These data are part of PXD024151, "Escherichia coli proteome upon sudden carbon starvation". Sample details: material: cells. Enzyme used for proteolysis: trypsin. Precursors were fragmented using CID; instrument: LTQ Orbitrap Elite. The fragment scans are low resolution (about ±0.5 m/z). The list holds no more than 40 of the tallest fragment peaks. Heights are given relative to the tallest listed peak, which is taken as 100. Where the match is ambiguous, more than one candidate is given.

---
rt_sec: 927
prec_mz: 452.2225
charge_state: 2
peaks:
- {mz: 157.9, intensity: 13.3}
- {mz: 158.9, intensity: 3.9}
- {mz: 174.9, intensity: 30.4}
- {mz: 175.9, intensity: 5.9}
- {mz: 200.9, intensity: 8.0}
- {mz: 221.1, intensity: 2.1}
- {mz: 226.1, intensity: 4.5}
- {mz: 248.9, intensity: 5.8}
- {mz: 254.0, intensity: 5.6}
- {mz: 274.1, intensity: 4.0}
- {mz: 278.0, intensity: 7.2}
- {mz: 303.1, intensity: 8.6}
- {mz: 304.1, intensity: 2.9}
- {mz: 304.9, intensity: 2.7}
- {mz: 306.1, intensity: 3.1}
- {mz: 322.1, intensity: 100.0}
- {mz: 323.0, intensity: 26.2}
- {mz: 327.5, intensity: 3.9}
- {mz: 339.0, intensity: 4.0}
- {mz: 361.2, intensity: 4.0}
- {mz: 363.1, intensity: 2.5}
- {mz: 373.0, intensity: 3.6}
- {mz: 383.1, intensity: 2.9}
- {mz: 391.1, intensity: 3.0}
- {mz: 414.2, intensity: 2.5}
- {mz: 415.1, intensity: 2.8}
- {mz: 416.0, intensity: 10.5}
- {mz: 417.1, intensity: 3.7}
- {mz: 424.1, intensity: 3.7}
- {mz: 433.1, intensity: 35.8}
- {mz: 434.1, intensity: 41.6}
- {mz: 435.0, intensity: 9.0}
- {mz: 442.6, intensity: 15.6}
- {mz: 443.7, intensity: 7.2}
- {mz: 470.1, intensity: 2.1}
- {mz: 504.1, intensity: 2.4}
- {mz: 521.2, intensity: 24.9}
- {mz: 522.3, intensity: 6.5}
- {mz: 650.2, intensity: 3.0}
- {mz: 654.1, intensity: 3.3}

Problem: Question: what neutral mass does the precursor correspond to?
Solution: In daltons, 902.430, from (m/z − 1.00728) × 2.

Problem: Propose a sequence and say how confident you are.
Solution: {"[Gln->pyro-Glu]-QAAESMKR": "98%"}

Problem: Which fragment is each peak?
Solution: 157.9 [y1-NH3], 174.9 [y1], 254.0 [b3], 303.1 [y2], 383.1 [b4], 416.0 [y3-H2O], 434.1 [y3], 435.0 [y3 M+1], 470.1 [b5], 504.1 [y4-NH3], 521.2 [y4], 522.3 [y4 M+1], 650.2 [y5]

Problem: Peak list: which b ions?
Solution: b3, b4 and b5.